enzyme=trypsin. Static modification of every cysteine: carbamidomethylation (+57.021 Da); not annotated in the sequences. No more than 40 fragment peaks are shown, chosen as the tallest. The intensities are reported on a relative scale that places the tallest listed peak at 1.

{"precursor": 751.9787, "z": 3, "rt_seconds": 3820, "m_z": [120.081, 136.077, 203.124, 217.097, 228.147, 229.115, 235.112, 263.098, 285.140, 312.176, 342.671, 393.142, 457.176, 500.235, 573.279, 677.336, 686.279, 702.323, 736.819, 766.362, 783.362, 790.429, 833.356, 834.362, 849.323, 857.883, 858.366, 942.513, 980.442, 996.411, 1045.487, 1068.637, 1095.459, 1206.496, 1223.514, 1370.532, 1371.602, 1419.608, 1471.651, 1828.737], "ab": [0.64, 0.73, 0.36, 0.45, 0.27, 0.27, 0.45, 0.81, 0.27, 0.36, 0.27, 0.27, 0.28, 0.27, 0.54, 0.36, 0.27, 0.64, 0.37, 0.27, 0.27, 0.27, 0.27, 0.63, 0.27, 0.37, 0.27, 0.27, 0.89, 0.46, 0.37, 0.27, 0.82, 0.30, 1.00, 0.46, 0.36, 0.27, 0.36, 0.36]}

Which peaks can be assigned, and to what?
312.176 -> y_2 +HR, 573.279 -> y_4 +NF, 702.323 -> y_5 +E, 833.356 -> y_6 +M, 980.442 -> y_7 +F, 1095.459 -> y_8 +D, 1223.514 -> y_9 +Q, 1370.532 -> y_10 +F, 1471.651 -> y_11 +T, 857.883 -> y_13(2+) +DQ, 1828.737 -> y_14 +N, 996.411 -> y_15(2+) +Y, 263.098 -> b_2 +FD, 342.671 -> y_5-H2O(2+), 1206.496 -> y_9-NH3, 849.323 -> y_13-NH3(2+), 235.112 -> a_2, 393.142 -> int DYN, 120.081 -> imm(F), 136.077 -> imm(Y)

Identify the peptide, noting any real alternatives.
FDYNDQTFQDFMENFHR (near certain, 99%)

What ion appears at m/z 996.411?
The peak at m/z 996.411 belongs to y_15(2+), i.e. the last 15 residues (YNDQTFQDFMENFHR), charge 2+.